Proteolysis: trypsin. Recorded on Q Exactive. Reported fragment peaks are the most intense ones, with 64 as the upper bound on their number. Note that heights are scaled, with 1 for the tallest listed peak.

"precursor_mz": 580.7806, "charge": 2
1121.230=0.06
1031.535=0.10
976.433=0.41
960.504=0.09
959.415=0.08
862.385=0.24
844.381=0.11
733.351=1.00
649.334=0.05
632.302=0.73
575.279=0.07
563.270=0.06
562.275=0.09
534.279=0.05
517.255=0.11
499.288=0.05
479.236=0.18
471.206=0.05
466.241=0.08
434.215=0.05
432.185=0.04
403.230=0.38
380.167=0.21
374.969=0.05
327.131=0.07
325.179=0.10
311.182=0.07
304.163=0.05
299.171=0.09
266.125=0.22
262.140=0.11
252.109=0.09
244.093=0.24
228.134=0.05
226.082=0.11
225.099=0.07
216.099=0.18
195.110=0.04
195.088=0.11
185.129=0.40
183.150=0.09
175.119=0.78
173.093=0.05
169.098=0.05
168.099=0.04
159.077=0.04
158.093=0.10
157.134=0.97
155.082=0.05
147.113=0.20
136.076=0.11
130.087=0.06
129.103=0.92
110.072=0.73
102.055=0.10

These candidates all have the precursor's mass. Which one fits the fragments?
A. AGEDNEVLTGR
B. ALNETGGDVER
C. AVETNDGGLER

B, sequence ALNETGGDVER. Number of matched b and y ions: 1 for A, 10 for B and 2 for C.

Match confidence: 99%
Fragment matches: E immonium at 102.06; a2 at 157.13; y1-17 at 158.09; internal TG at 159.08; y1 at 175.12; b2 at 185.13; internal TGG at 216.10; internal NE-18 at 226.08; internal LN at 228.13; internal NE at 244.09; b3 at 299.17; y2 at 304.16; y3 at 403.23; y5 at 575.28; y6 at 632.30; y7 at 733.35; y8-18 at 844.38; y8 at 862.39; y9-17 at 959.42; y9 at 976.43